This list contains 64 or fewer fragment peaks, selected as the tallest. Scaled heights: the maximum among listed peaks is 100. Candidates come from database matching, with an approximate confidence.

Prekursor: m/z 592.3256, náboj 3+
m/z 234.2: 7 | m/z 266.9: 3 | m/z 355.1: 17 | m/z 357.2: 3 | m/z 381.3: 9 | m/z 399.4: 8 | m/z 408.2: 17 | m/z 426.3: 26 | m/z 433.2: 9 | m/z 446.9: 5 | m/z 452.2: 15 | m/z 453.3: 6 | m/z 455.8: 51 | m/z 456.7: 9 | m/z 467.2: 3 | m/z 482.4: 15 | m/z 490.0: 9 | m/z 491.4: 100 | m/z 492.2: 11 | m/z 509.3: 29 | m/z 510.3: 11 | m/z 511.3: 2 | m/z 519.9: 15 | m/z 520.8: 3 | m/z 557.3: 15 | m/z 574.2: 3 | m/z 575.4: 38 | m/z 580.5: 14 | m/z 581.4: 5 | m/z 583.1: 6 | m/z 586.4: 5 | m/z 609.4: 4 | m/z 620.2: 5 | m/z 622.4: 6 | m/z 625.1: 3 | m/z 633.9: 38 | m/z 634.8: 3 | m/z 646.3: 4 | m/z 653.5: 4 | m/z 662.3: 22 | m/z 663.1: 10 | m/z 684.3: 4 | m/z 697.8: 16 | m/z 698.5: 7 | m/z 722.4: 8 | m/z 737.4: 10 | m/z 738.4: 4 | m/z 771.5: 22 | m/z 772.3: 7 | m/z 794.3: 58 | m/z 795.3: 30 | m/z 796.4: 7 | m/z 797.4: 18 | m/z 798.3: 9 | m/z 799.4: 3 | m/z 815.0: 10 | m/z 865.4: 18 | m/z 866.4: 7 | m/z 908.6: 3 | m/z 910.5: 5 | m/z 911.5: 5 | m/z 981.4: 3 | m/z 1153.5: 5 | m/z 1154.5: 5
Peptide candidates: {"QIEIEALLAGDIGAFSK": "99%"}
Mods: none
Molecular formula: C80H131N19O26
Calculated monoisotopic mass: 1773.9513 Da
Error: +2.1 ppm
Intensity explained: 68%
Measured neutral mass: 1773.955 Da
Annotation:
234.2,y2
381.3,y3
433.2,y9²⁺
452.2,y4
453.3,y4+i
455.8,b8²⁺
467.2,b4-NH3
482.4,b9-H2O²⁺
490.0,y10²⁺
491.4,b9²⁺
509.3,y5
510.3,y5+i
519.9,b10²⁺
622.4,y6
633.9,b12²⁺
646.3,y13²⁺
662.3,b13²⁺
684.3,b6
697.8,b14²⁺
737.4,y7
738.4,y7+i
771.5,b15²⁺
794.3,y8
795.3,y8+i
797.4,b7
798.3,b7+i
815.0,b16²⁺ or y16-H2O²⁺
865.4,y9
866.4,y9+i
910.5,b8
981.4,b9
1153.5,b11

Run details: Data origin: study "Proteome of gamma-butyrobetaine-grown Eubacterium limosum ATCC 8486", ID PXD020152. The specimen is from Eubacterium limosum. Experimental condition: strain: ATCC 8486; genome: CP019962.1; material: cells; treatment: gamma-butyrobetaine as growth substrate; dose: 50 mM; medium: defined anaerobic low salt medium. Peptides were produced with trypsin as the protease. MS used: Orbitrap Fusion. Fragment m/z values are accurate only to about 0.5.